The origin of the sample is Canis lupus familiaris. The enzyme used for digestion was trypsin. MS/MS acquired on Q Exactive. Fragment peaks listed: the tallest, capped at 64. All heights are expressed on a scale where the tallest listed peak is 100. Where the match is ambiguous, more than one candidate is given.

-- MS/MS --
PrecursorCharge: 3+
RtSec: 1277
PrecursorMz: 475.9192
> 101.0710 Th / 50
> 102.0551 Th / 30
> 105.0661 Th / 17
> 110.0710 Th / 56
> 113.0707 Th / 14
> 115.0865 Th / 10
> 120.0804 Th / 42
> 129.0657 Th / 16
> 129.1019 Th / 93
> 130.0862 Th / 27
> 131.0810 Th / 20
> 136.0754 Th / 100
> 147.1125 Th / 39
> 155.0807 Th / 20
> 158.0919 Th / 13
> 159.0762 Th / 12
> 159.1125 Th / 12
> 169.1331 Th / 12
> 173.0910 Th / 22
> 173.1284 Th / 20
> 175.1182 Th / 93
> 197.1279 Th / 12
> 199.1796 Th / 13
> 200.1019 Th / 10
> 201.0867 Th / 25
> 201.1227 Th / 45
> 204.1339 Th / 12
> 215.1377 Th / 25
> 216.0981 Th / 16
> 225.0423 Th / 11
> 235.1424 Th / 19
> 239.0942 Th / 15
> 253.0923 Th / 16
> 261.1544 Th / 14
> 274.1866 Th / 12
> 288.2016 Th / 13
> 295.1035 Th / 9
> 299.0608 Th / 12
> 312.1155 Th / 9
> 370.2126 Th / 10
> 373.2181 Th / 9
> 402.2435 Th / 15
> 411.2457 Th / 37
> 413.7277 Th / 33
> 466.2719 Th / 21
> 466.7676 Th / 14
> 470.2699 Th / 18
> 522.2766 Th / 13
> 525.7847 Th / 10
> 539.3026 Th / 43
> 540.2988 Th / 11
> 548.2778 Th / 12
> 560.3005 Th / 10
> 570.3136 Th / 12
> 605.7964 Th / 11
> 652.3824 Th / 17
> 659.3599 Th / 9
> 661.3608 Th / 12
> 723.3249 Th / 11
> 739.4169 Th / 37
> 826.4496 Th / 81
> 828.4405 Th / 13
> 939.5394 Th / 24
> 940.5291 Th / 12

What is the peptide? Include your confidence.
{"ASQAEISSLQHVR": "secure"}

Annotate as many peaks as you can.
immonium Q = 101.0710; immonium E = 102.0551; immonium H = 110.0710; a2 = 131.0810; y1-NH3 = 158.0919; b2 = 159.0762; y1 = 175.1182; y2 = 274.1866; y6^2+ = 370.2126; y3 = 411.2457; y7^2+ = 413.7277; y8^2+ = 470.2699; y4-NH3 = 522.2766; y9-H2O^2+ = 525.7847; y4 = 539.3026; y10^2+ = 570.3136; y5 = 652.3824; y6 = 739.4169; y7 = 826.4496; y8 = 939.5394

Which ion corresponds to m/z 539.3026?
m/z 539.3026: y4, the last 4 residues (QHVR), charge 1+.

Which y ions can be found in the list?
y1, y2, y3, y4, y5, y6, y7, y8 and y10.